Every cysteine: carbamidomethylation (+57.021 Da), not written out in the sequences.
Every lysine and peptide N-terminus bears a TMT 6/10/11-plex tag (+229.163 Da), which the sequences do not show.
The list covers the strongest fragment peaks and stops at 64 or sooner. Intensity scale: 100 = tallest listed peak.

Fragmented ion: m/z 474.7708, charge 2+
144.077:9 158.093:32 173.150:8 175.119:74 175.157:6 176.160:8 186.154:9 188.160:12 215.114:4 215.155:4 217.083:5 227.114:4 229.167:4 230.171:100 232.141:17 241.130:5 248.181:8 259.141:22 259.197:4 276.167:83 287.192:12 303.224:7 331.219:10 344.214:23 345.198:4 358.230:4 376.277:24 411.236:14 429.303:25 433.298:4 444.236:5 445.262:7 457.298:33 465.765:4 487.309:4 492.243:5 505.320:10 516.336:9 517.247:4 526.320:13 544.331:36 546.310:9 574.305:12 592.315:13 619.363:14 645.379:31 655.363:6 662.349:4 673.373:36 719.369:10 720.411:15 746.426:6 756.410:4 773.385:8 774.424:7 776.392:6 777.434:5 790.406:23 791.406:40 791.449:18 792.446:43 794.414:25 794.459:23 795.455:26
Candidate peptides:
1) GGISETR, probability 0.99
Modified residues: only the fixed ones
Formula: C36[13C]4H70N11[15N]O14
Theoretical neutral mass: 947.5239 Da
Backbone bonds with an ion: 6 of 6
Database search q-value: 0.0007
Observed mass: 947.527 Da
Residues the ladder does not order: none
Identified fragments:
y(1) +R: 175.119
y(2) +T: 276.167
y(4) +SE: 492.243
y(6) +GI: 662.349
b(1) +G: 287.192
b(2) +G: 344.214
b(3) +I: 457.298
b(4) +S: 544.331
b(5) +E: 673.373
b(6) +T: 774.424
y(1)-NH3: 158.093
y(2)-NH3: 259.141
b(4)-H2O: 526.320
b(5)-H2O: 655.363
b(6)-H2O: 756.410
a(1): 259.197
a(3): 429.303
a(4): 516.336
a(5): 645.379
a(6): 746.426
parent-H2O++: 465.765
internal-SE: 217.083
cleaved tag: 230.171

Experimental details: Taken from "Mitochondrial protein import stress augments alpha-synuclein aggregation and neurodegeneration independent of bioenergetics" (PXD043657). organism=Mus musculus. Sample details: material: spinal cord, Triton X-100 insoluble fraction; extract: 0.5% Triton X-100 insoluble fraction. Digest: trypsin. The instrument in this experiment was Orbitrap Fusion Lumos.